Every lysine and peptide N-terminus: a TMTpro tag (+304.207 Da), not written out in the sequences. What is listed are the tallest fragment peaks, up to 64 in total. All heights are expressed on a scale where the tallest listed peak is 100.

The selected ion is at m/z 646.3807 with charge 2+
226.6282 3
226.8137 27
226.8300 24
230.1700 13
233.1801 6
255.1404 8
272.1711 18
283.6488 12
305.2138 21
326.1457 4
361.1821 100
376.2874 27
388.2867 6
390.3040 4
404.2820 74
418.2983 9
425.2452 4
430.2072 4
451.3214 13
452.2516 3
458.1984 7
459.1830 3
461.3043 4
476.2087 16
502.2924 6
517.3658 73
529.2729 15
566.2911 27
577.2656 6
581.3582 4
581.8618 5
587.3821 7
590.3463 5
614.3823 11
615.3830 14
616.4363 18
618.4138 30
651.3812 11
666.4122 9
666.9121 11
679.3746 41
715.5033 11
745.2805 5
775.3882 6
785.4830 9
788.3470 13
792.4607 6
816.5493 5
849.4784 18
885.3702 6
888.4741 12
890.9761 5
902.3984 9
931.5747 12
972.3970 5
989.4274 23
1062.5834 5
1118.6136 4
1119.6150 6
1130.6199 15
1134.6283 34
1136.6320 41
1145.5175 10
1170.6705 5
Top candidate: VIVVTDGER
P(correct): 99%
Formula: C50[13C]7H99N13[15N]2O18
Monoisotopic mass: 1290.7468 Da
Precursor mass error: +0.0 ppm
Bonds covered: 6 of 8
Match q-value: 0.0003
Source protein: NAD-dependent malic enzyme (maeA, Q6MJE4)
Residues: 149-157
Stretches of unproven order: G7-R9
Ion assignments:
305.2138  tag ion
361.1821  y3
376.2874  a1
404.2820  b1
458.1984  y4-H2O
459.1830  y4-NH3
476.2087  y4
517.3658  b2
616.4363  b3
715.5033  b4
775.3882  y7
816.5493  b5
888.4741  y8
931.5747  b6
Further peaks fit a co-eluting peptide: M(+15.99)GGLLGVSNGSDQEPR, 3+, precursor 646.33. Ions: y2 272.1711, y4 529.2729, b3 566.2911, b4 679.3746, y7 788.3470, b5 792.4607, b6 849.4784, y8 902.3984, y9 989.4274, y11 1145.5175

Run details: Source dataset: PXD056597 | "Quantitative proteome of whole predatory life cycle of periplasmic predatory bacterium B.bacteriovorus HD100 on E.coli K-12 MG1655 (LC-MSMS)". The analysed material came from Bdellovibrio bacteriovorus HD100. Recorded for this sample: strain: HD100 and K-12 MG1655; material: cell pellet; genotype: wild type; medium: Ca/HEPES buffer. Proteins were cut into peptides with trypsin. Mass spectrometer used: Orbitrap Fusion Lumos.